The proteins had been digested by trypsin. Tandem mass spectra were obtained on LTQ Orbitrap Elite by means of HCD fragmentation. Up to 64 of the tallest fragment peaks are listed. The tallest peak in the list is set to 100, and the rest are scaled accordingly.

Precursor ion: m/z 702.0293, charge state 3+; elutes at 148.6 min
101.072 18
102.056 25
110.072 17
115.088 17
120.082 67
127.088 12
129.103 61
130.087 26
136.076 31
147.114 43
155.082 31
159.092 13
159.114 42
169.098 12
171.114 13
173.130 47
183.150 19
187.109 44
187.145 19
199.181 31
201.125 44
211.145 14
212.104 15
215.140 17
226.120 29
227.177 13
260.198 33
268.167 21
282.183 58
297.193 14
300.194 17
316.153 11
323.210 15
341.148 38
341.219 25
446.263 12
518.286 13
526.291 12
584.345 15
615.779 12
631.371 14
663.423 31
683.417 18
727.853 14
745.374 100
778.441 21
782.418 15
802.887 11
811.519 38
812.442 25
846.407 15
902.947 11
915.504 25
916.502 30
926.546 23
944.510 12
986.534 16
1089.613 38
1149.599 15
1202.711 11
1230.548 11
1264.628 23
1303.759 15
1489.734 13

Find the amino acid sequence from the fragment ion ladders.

Taking the precursor at m/z 702.0293 with its charge of 3+, we get a neutral mass of 2103.066 Da.

y series from the C-terminal end, starting value H2O + H+ (19.018):
y1 147.114: +128.096 = K
y2 260.198: +113.084 = L/I
y4 518.286: +258.088 = tentatively E + E
y5 631.371: +113.085 = L/I
y6 778.441: +147.070 = F
y7 915.504: +137.063 = H
y8 986.534: +71.030 = A
y9 1149.599: +163.065 = Y
y10 1264.628: +115.029 = D
y12 1489.734: +225.106 = a gap that fits P + Q (order open)
The whole peptide (MH+) lies 614.34 above the last y ion, matching unidentified residues

The b series is read from the N-terminus and starts from a proton (1.007):
b2 187.109: +186.102 = a gap that fits S + V (order open)
b3 300.194: +113.085 = L/I

b 300.194 plus y 1489.734 differs from the neutral mass plus two protons by 315.15 = unidentified residues

So far the sequence reads [186.102 Da]L[315.15 Da][225.106 Da]DYAHFL[258.088 Da]LK, with masses in place of the unread parts. Leu and Ile weigh the same, so both are written L.

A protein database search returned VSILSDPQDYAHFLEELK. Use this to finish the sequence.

186.102: VS, 186.100 by calculation
315.15: LSD, 315.143 by calculation
225.106: PQ, 225.111 by calculation
258.088: EE, 258.085 by calculation
Peptide mass: 2103.052 Da (calculated).

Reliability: 99%
Ion assignments: 147.11 y1 | 260.20 y2 | 518.29 y4 | 631.37 y5 | 778.44 y6 | 915.50 y7 | 986.53 y8 | 1149.60 y9 | 1264.63 y10 | 1489.73 y12 | 745.37 y12^2+ | 802.89 y13^2+ | 846.41 y14^2+ | 902.95 y15^2+ | 187.11 b2 | 300.19 b3 | 129.10 y1-H2O | 130.09 y1-NH3 | 169.10 b2-H2O | 282.18 b3-H2O | 159.11 a2 | 173.13 internal SI-CO | 199.18 internal IL-CO | 201.13 internal SI | 226.12 internal PQ | 227.18 internal IL | 316.15 internal LSD | 341.15 internal DPQ | 101.07 imm(Q) | 102.06 imm(E) | 110.07 imm(H) | 120.08 imm(F) | 136.08 imm(Y)